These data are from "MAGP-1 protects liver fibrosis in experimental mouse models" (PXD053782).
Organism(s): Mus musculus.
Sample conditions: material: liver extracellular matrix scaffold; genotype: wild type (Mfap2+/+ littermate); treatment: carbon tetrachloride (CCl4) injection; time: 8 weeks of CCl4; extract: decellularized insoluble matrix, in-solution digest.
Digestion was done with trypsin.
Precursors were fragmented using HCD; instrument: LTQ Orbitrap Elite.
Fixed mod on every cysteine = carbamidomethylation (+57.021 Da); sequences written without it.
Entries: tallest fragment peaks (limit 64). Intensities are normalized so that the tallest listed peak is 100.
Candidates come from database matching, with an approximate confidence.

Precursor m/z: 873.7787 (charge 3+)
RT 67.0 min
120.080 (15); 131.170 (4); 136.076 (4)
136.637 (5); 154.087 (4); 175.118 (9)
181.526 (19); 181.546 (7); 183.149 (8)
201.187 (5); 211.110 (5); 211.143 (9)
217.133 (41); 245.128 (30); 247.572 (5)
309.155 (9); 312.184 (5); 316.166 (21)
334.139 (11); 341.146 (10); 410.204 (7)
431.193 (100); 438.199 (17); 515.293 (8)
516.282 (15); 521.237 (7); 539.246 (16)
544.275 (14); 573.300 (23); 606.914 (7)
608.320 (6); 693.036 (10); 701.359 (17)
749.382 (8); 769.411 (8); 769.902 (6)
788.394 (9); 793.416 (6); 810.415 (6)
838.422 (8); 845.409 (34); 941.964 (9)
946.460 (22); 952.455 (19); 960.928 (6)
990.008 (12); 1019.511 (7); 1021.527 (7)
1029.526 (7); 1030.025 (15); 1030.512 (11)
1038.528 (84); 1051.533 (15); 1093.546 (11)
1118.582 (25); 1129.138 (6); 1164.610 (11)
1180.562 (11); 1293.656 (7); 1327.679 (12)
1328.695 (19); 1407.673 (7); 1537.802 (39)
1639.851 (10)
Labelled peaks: 120.080 [immonium F], 136.076 [immonium Y], 175.118 [y_1], 183.149 [int(IP-CO)], 211.143 [int(IP)], 217.133 [a_2], 245.128 [b_2], 309.155 [int(PPN)], 316.166 [b_3], 334.139 [int(FAD)], 341.146 [int(PNE)], 431.193 [b_4], 438.199 [int(PPNE)], 515.293 [y_5], 516.282 [a_5], 539.246 [int(PPNET)], 544.275 [b_5], 701.359 [y_7], 769.411 [y_14++], 838.422 [y_8], 952.455 [y_9], 990.008 [y_18++], 1029.526 [y_19-H2O++], 1030.025 [y_19-NH3++], 1038.528 [y_19++], 1051.533 [y_10], 1164.610 [y_11], 1327.679 [y_12], 1537.802 [y_14]
Proposed peptide: PFADIPPNETPLYLVNHGESGPVR
Certainty: confident
PTMs: none
Elemental formula: C119H179N31O36
Calculated monoisotopic mass: 2618.3129 Da
Intensity explained: 63%
Bonds covered: 14 of 23
Protein's organism: Mus musculus
Order taken from the database: P1-F2, P7-T10, P11-L12, G18-E19, S20-V23